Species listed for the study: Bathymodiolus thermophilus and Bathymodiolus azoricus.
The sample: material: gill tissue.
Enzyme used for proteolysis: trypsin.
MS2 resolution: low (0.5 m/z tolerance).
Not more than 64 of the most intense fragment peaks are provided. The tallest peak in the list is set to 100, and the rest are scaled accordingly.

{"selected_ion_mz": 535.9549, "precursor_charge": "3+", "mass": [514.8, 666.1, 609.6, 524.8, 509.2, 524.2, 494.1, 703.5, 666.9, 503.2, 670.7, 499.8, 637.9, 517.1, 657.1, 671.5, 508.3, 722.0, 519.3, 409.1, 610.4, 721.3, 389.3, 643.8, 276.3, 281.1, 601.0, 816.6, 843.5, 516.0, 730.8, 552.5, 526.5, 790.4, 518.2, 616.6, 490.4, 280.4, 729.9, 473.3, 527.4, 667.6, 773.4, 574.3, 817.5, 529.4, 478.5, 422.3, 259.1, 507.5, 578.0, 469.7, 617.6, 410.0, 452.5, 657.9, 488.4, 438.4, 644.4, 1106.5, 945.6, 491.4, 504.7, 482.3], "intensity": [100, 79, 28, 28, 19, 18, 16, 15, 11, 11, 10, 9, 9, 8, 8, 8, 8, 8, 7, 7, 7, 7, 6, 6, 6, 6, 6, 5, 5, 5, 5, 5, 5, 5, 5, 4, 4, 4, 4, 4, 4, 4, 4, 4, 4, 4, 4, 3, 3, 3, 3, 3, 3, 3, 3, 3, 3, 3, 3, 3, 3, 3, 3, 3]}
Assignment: M[Oxidation]QLNASEISDLIKK (very high)
PTMs: oxidation on M1
Elemental formula: C68H120N18O24S
Monoisotopic mass: 1604.8444 Da
Mass error: -0.9 ppm
Backbone bonds with an ion: 8 of 13
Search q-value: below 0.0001
Observed mass: 1604.843 Da
Residues whose order the peaks leave open: M1-Q2, D10-K14
Ions assigned:
m/z 666.1: y12^2
m/z 609.6: y11^2
m/z 703.5: y6
m/z 503.2: b4
m/z 517.1: y9^2
m/z 409.1: y7^2
m/z 389.3: b3
m/z 276.3: b2
m/z 816.6: y7
m/z 552.5: y10^2
m/z 790.4: b7
m/z 616.6: y5
m/z 473.3: y8^2
m/z 574.3: b5
m/z 817.5: y7 isotope
m/z 259.1: b2-NH3
m/z 945.6: y8